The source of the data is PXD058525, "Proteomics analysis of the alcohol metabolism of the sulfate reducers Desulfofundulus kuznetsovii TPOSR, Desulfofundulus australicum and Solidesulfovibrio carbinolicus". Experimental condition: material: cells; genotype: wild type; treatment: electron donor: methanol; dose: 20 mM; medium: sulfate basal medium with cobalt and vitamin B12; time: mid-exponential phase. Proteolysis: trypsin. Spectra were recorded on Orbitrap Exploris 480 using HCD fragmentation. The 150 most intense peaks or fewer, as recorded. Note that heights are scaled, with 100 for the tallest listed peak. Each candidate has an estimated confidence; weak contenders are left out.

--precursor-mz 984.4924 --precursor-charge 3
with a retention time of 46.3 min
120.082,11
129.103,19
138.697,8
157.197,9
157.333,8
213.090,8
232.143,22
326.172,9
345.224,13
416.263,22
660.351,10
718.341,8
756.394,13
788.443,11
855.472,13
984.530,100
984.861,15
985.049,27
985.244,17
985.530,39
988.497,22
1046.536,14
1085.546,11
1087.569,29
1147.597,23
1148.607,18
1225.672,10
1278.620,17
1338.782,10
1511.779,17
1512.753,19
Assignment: VTGKADSTVEVPDLFNMTEEQMLALGR
How sure: 90%
PTMs: none; Theoretical neutral mass: 2950.4416 Da; Intensity explained: 38%; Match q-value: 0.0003; Source protein: Phosphoribosylformylglycinamidine synthase subunit PurL (purL, A0A4P6HMW7); Measured neutral mass: 2950.455 Da; Order not shown by the fragments: V1-E10, P12-N16, Q21-L23, G26-R27
Labelled peaks: b11 = 1087.569, y10 = 1147.597, b10 = 988.497, y2 = 232.143, y4 = 416.263, y10 isotope = 1148.607, y11 = 1278.620, y9 = 1046.536, y3 = 345.224, imm(F) = 120.082, y7 = 788.443, int(EVP) = 326.172, int(PD) = 213.090